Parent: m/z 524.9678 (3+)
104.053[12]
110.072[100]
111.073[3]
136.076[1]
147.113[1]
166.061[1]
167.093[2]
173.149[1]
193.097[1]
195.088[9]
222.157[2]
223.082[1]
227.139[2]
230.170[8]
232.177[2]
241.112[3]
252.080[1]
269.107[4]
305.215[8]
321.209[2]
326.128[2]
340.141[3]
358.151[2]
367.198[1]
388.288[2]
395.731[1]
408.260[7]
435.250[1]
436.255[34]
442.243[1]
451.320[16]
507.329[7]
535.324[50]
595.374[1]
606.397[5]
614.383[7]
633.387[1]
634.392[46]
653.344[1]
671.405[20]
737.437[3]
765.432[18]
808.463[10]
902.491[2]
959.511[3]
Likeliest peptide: (tmtpro)-MVVMHGYK(tmtpro) (0.99)
Elemental formula: C59[13C]14H119N13[15N]4O16S2
Theoretical neutral mass: 1571.8813 Da
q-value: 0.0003
Protein: Cytochrome P450 2E1 (CYP2E1, P05181)
Protein positions: 77-84
Taxon: Homo sapiens
Measured neutral mass: 1571.882 Da
Residues the ladder does not order: none
Peaks accounted for: 451.32 y1 | 614.38 y2 | 671.41 y3 | 808.46 y4 | 436.26 b1 | 535.32 b2 | 634.39 b3 | 765.43 b4 | 902.49 b5 | 959.51 b6 | 408.26 a1 | 507.33 a2 | 606.40 a3 | 737.44 a4 | 167.09 internal-HG-CO | 195.09 internal-HG | 241.11 internal-MH-CO | 269.11 internal-MH | 326.13 internal-MHG | 358.15 internal-HGY | 104.05 M immonium | 110.07 H immonium | 136.08 Y immonium | 305.22 intact tag | 111.07 H immonium M+1

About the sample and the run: The biological source of the sample is Homo sapiens. Conditions of this sample: strain: HepaRG. The digesting enzyme was trypsin.